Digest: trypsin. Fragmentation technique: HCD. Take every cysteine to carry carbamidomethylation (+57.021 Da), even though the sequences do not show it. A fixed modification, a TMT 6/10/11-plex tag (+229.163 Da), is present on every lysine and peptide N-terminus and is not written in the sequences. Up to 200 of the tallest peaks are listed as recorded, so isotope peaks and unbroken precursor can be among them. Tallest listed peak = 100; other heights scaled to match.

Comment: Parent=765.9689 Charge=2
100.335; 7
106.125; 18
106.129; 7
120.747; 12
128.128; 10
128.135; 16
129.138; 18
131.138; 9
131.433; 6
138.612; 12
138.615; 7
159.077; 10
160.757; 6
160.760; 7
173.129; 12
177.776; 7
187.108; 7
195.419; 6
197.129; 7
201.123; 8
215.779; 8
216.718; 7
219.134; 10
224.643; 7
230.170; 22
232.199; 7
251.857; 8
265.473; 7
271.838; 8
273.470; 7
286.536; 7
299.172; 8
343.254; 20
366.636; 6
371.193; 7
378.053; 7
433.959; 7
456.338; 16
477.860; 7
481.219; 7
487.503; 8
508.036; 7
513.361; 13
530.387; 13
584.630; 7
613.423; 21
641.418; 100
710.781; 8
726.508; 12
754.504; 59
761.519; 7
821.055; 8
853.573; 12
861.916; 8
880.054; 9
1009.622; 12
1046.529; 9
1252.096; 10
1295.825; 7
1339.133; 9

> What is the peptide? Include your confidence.
LIGQIVSSITASL - near certain

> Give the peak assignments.
128.128 -> tag reporter, 128.135 -> tag reporter, 129.138 -> tag reporter, 131.138 -> tag reporter, 201.123 -> y2-18, 219.134 -> y2, 230.170 -> intact tag, 299.172 -> int. IGQ, 343.254 -> b1, 456.338 -> b2, 513.361 -> b3, 613.423 -> a4, 641.418 -> b4, 726.508 -> a5, 754.504 -> b5, 853.573 -> b6, 1009.622 -> b8-18

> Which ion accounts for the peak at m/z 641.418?
m/z 641.418 = b4; the first 4 residues (LIGQ), charge 1+.